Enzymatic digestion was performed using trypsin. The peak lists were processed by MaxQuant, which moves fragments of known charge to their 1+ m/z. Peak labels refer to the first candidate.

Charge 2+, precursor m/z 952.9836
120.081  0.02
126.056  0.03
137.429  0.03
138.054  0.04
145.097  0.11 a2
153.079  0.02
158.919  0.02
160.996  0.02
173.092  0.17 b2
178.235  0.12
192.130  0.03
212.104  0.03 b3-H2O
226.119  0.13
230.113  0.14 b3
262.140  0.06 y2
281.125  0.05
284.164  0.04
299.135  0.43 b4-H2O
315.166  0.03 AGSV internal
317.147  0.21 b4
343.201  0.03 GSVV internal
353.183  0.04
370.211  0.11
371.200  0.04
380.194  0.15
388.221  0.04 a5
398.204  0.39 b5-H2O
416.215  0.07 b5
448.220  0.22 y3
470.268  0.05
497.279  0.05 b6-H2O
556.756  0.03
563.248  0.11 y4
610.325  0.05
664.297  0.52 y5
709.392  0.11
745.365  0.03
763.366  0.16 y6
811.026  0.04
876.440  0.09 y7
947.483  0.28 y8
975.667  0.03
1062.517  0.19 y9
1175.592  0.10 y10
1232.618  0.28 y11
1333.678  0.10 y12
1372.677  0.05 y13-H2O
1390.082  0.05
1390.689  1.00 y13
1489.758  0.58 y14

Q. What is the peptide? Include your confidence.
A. TAGSVVGTGLN[+0.9840]ALVTDWDK (firm)

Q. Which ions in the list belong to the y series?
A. y2, y3, y4, y5, y6, y7, y8, y9, y10, y11, y12, y13 and y14.

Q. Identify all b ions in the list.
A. b2, b3, b4 and b5.